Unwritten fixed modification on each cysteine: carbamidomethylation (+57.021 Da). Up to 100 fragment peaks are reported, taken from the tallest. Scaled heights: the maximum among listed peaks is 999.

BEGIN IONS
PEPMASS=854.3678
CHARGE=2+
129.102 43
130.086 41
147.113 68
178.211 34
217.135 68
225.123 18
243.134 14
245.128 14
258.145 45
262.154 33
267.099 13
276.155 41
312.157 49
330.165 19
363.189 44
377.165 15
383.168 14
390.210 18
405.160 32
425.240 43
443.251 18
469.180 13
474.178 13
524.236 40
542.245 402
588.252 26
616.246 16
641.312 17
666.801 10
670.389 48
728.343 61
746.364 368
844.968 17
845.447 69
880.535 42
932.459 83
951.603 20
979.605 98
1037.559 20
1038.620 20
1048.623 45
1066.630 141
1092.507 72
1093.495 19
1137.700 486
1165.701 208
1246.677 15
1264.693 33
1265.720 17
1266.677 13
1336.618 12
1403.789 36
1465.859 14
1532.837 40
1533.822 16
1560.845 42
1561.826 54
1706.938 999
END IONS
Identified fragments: y2 +SR (262.154), y3 +Q (390.210), y6 +PCV (746.364), y8 +SV (932.459), y9 +C (1092.507), y11 +PF (1336.618), b4 (469.180), b5 +F (616.246), y2-NH3 (245.128), y6-H2O (728.343), a5 (588.252)
Best candidate: (-17.03)-QEMPFCSVPCVQSR
Estimated confidence: secure, 99%
Chemical formula: C71H110N20O23S3
Mass error: -0.3 ppm
Source protein: Uncharacterized protein LOC113505954 (LOC113505954, A0A7E5WWU7)
Protein positions: 706-719
Observed mass: 1706.721 Da
Stretches of unproven order: Q1-M3, S7-V8, P9-V11, S13-R14

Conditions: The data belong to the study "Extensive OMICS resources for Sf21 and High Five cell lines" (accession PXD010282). Species in the dataset: Spodoptera frugiperda and Trichoplusia ni. Recorded for this sample: strain: High Five; material: cells; extract: tryptic peptides, high pH reversed-phase prefractionated; method: MaxQuant Andromeda peak list, HCD FTMS. Proteolytic enzyme: trypsin. Charge deconvolution was applied to those fragments whose charge was readable.